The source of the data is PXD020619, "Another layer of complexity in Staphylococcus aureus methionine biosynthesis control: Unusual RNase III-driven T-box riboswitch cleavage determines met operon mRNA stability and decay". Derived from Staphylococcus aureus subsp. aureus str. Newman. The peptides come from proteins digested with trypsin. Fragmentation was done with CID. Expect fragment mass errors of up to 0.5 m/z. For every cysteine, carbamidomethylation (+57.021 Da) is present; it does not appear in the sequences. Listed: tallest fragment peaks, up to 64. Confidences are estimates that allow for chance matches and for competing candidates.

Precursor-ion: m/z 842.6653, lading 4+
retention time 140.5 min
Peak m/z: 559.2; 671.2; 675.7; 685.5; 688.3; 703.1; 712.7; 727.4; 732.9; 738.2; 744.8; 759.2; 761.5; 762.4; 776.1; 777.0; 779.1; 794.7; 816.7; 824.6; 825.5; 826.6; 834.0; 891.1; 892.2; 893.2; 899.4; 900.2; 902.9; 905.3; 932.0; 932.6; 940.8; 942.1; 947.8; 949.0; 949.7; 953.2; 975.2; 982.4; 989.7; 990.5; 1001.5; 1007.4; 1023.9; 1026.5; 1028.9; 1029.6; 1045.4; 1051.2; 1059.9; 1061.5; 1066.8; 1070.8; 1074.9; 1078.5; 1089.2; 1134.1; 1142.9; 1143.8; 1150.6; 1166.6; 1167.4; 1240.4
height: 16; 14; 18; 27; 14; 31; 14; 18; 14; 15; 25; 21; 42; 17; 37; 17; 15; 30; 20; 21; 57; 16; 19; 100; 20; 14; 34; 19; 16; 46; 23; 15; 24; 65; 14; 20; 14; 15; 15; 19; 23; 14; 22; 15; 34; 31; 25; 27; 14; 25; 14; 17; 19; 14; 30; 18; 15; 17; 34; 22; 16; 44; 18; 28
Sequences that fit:
1. MSINIDPEKFAELVVMSNPSKFEDAEDIAK | 0.99
PTMs: none
Formula: C148H235N35O50S2
Share of listed intensity explained: 25%
Backbone bonds with an ion: 10 of 29
Protein: Uncharacterized protein (NWMN_1196, A0A0H3KG60)
Residues: 1-30
Taxon: Staphylococcus aureus
Measured neutral mass: 3366.632 Da
Interpreted peaks: y7 at 761.5, y14 2+ at 776.1, y16 2+ at 891.1, y17 2+ at 940.8, y19 2+ at 1061.5, b5 at 559.2, b12 2+ at 688.3, b14 2+ at 794.7, b17 2+ at 953.2, b21 2+ at 1166.6, b29 3+ at 1074.9, y7 M+1 at 762.4